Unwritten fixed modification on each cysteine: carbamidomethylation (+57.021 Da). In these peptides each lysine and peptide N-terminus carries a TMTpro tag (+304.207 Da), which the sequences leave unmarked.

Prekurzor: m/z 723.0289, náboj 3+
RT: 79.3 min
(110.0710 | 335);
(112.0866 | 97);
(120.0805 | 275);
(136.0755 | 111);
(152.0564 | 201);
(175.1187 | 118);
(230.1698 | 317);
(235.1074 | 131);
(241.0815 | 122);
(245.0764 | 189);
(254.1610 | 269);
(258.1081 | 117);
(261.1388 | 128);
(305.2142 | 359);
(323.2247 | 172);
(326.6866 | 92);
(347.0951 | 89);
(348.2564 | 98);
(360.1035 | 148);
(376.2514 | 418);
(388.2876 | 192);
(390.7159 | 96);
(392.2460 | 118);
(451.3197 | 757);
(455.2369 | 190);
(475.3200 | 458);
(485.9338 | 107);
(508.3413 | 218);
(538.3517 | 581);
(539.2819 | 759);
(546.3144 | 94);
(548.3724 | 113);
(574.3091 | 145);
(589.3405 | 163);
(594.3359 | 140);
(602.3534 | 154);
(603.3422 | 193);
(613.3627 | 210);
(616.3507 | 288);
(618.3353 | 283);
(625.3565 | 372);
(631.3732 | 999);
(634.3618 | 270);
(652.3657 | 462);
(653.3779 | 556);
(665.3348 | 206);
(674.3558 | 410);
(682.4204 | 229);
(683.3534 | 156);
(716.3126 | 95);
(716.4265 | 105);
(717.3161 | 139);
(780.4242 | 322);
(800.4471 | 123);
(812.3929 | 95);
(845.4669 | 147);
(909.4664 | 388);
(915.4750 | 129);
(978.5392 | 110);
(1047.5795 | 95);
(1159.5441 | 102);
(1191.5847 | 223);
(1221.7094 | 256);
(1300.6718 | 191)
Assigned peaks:
451.3197 → y(1)
538.3517 → y(2)
653.3779 → y(3)
800.4471 → y(4)
915.4750 → y(5)
1159.5441 → y(7)
392.2460 → b(1)
539.2819 → b(2)
652.3657 → b(3)
780.4242 → b(4)
909.4664 → b(5)
716.4265 → b(4)-CH4SO
845.4669 → b(5)-CH4SO
360.1035 → int. DED
120.0805 → Imm-F
305.2142 → whole tag
Call: SM[Oxidation]IQEVDEDFDSK
Est. probability: 0.99
PTMs: oxidation on M2 | Elemental formula: C80[13C]14H149N17[15N]4O34S | Theoretical neutral mass: 2166.0648 Da | Precursor error: +0.1 ppm | Explained intensity: 35% | Cleavages seen: 11 of 12 | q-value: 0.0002 | Source protein: EF-hand domain-containing protein D2 (Efhd2, Q9D8Y0) | Protein positions: 135-147 | Organism: Mus musculus | Residues the ladder does not order: D7-E8

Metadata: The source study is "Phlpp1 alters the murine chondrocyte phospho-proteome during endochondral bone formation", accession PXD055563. The biological source of the sample is Mus musculus. Experimental condition: material: chondrocytes; extract: phosphopeptide enriched (Fe-NTA); fraction: 04. The protease used was trypsin. Run on Orbitrap Fusion Lumos.